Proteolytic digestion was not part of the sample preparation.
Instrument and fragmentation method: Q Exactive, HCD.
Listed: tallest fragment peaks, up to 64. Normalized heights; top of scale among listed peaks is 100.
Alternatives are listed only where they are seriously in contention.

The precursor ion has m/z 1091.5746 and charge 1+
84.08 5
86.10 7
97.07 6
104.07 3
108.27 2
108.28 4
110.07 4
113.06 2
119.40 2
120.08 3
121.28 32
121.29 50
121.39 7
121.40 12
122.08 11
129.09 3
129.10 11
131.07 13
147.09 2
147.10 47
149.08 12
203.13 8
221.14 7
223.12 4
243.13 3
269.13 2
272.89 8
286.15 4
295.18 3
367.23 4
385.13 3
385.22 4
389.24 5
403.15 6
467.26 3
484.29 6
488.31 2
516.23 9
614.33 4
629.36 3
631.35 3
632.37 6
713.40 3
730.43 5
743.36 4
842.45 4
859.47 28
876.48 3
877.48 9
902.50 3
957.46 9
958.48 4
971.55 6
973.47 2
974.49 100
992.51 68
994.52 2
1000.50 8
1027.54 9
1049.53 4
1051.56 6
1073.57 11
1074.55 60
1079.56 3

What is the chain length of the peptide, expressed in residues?
9 residues in total.

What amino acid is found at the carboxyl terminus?
It is valine (V).

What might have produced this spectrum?
REVVFVEDV (prob. 0.99)

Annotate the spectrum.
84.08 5 n/a
86.10 7 n/a
97.07 6 n/a
104.07 3 n/a
108.27 2 n/a
108.28 4 n/a
110.07 4 n/a
113.06 2 n/a
119.40 2 n/a
120.08 3 immonium F
121.28 32 n/a
121.29 50 n/a
121.39 7 n/a
121.40 12 n/a
122.08 11 n/a
129.09 3 n/a
129.10 11 n/a
131.07 13 n/a
147.09 2 n/a
147.10 47 n/a
149.08 12 n/a
203.13 8 n/a
221.14 7 n/a
223.12 4 n/a
243.13 3 n/a
269.13 2 n/a
272.89 8 n/a
286.15 4 b2
295.18 3 n/a
367.23 4 n/a
385.13 3 n/a
385.22 4 b3
389.24 5 n/a
403.15 6 n/a
467.26 3 b4-NH3
484.29 6 b4
488.31 2 n/a
516.23 9 n/a
614.33 4 b5-NH3
629.36 3 n/a
631.35 3 b5
632.37 6 n/a
713.40 3 b6-NH3
730.43 5 b6
743.36 4 n/a
842.45 4 b7-NH3
859.47 28 b7
876.48 3 n/a
877.48 9 n/a
902.50 3 n/a
957.46 9 b8-NH3
958.48 4 n/a
971.55 6 n/a
973.47 2 n/a
974.49 100 b8
992.51 68 n/a
994.52 2 n/a
1000.50 8 n/a
1027.54 9 n/a
1049.53 4 n/a
1051.56 6 n/a
1073.57 11 precursor-H2O
1074.55 60 precursor-NH3
1079.56 3 n/a